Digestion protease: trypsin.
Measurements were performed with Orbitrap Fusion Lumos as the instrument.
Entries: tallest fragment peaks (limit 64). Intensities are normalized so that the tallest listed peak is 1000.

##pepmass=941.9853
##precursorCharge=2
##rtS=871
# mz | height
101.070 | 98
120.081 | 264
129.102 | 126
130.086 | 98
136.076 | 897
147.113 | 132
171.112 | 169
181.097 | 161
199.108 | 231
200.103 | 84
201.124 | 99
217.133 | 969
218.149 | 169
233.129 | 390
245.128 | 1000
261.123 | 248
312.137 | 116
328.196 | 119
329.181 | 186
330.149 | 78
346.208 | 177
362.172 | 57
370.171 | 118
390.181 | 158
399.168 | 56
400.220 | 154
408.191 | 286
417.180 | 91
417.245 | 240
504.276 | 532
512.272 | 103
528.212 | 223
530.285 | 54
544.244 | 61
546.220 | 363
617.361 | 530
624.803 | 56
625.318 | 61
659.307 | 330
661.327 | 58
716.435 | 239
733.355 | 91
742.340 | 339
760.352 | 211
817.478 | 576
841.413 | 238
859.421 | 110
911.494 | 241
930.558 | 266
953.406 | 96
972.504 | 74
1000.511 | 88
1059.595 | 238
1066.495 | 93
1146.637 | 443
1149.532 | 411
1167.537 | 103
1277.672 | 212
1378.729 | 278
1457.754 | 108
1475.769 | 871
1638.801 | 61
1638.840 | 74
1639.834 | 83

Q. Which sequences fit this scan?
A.
1. FPYPTMSEITVLSAQAK: almost certain

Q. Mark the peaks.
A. 101.070 Q immonium, 120.081 F immonium, 129.102 y1-H2O, 130.086 y1-NH3, 136.076 Y immonium, 147.113 y1, 171.112 internal-PT-CO, 181.097 internal-PT-H2O, 199.108 internal-PT, 200.103 internal-AQ, 201.124 y2-NH3, 217.133 a2, 218.149 y2, 233.129 internal-PY-CO, 245.128 b2, 261.123 internal-PY, 312.137 internal-PTM-H2O, 328.196 y3-H2O, 329.181 y3-NH3, 330.149 internal-PTM, 346.208 y3, 362.172 internal-YPT, 390.181 b3-H2O, 400.220 y4-NH3, 408.191 b3, 417.180 internal-PTMS, 417.245 y4, 504.276 y5, 546.220 internal-PTMSE, 617.361 y6, 659.307 internal-PTMSEI, 716.435 y7, 817.478 y8, 930.558 y9, 953.406 b8, 1059.595 y10, 1066.495 b9, 1146.637 y11, 1149.532 b10-H2O, 1167.537 b10, 1277.672 y12, 1378.729 y13, 1457.754 y14-H2O, 1475.769 y14, 1638.840 y15, 1639.834 y15 13C

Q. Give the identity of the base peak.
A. m/z 245.128 is b2: the first 2 residues (FP), charge 1+.

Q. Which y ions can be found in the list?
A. y1, y2, y3, y4, y5, y6, y7, y8, y9, y10, y11, y12, y13, y14 and y15.

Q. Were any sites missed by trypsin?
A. There are none.

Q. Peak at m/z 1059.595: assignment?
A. The ion y10 accounts for m/z 1059.595: the last 10 residues (EITVLSAQAK), charge 1+.